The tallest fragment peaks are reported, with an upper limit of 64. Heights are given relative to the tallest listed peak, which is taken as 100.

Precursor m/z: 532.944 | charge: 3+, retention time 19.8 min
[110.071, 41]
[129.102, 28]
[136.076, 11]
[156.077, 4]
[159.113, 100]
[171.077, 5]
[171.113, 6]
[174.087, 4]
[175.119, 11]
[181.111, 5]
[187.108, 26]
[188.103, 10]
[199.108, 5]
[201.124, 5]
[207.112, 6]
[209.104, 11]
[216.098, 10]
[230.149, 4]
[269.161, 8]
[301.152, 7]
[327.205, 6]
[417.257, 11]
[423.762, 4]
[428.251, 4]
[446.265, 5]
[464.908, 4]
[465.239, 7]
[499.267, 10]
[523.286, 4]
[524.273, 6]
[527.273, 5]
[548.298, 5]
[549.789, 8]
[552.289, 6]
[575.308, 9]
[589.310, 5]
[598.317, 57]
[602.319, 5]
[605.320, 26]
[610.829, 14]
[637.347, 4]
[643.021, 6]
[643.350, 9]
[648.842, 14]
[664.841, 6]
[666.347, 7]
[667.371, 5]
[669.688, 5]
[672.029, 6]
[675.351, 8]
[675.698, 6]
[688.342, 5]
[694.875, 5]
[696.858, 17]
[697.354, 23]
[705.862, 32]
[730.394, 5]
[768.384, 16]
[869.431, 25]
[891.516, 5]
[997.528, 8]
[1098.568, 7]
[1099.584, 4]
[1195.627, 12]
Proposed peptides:
  SVNTPTKTYGMGKGR (near certain)
Chemical formula: C67H113N21O22S; Calculated monoisotopic mass: 1595.8090 Da; Intensity explained: 65%; Backbone bonds with an ion: 11 of 14; Source protein: UDP-glucose 6-dehydrogenase (UGDH, O60701); Protein positions: 88-102; Protein's organism: Homo sapiens; Observed mass: 1595.810 Da; Stretches of unproven order: S1-V2, G12-G14
Fragment assignments:
[110.071, 41] (?)
[129.102, 28] (?)
[136.076, 11] (imm Y)
[156.077, 4] (?)
[159.113, 100] (a2)
[171.077, 5] (?)
[171.113, 6] (internal TP-CO)
[174.087, 4] (?)
[175.119, 11] (y1)
[181.111, 5] (?)
[187.108, 26] (b2)
[188.103, 10] (internal NT-CO)
[199.108, 5] (internal TP)
[201.124, 5] (?)
[207.112, 6] (?)
[209.104, 11] (?)
[216.098, 10] (internal NT)
[230.149, 4] (internal TK)
[269.161, 8] (?)
[301.152, 7] (b3)
[327.205, 6] (internal PTK)
[417.257, 11] (y4)
[423.762, 4] (?)
[428.251, 4] (internal TPTK)
[446.265, 5] (?)
[464.908, 4] (?)
[465.239, 7] (?)
[499.267, 10] (y9(2+))
[523.286, 4] (?)
[524.273, 6] (?)
[527.273, 5] (precursor-NH3(3+))
[548.298, 5] (y5)
[549.789, 8] (y10(2+))
[552.289, 6] (?)
[575.308, 9] (?)
[589.310, 5] (y11-H2O(2+))
[598.317, 57] (y11(2+))
[602.319, 5] (?)
[605.320, 26] (y6)
[610.829, 14] (?)
[637.347, 4] (?)
[643.021, 6] (?)
[643.350, 9] (?)
[648.842, 14] (y12(2+))
[664.841, 6] (?)
[666.347, 7] (?)
[667.371, 5] (?)
[669.688, 5] (?)
[672.029, 6] (?)
[675.351, 8] (?)
[675.698, 6] (?)
[688.342, 5] (?)
[694.875, 5] (?)
[696.858, 17] (y13-H2O(2+))
[697.354, 23] (y13-NH3(2+))
[705.862, 32] (y13(2+))
[730.394, 5] (?)
[768.384, 16] (y7)
[869.431, 25] (y8)
[891.516, 5] (?)
[997.528, 8] (y9)
[1098.568, 7] (y10)
[1099.584, 4] (?)
[1195.627, 12] (y11)

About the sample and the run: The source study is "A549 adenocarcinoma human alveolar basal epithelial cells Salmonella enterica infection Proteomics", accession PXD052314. The study covers Escherichia coli and Homo sapiens. Sample conditions: strain: A549; material: cells. The spectra come from peptides that were not subjected to protease digestion. MS instrument: Orbitrap Exploris 480 | fragmentation: HCD.